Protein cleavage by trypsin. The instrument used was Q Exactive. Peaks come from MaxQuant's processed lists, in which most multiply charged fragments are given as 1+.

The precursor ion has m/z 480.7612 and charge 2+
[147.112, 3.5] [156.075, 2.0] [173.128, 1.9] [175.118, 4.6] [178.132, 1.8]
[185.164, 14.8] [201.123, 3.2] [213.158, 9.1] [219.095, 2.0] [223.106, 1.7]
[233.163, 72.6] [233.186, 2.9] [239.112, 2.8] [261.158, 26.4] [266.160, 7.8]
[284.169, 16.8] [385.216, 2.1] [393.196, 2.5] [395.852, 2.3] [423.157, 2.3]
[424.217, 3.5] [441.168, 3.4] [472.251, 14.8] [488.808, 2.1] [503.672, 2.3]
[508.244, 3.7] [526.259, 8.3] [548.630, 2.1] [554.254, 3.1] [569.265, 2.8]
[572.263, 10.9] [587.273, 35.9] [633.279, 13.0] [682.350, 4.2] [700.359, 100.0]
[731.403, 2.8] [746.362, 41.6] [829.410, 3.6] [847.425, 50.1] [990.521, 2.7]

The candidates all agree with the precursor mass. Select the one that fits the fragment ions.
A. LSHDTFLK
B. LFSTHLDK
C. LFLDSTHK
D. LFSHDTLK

C fits best. Series b and y, matched ions: 5 for A, 5 for B, 9 for C and 5 for D.

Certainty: 99%
Ions assigned: 147.112 y1 | 284.169 y2 | 385.216 y3 | 472.251 y4 | 587.273 y5 | 700.359 y6 | 847.425 y7 | 424.217 y7^2 | 261.158 b2 | 266.160 y2-H2O | 569.265 y5-H2O | 682.350 y6-H2O | 829.410 y7-H2O | 233.163 a2 | 239.112 int. TH | 441.168 int. DSTH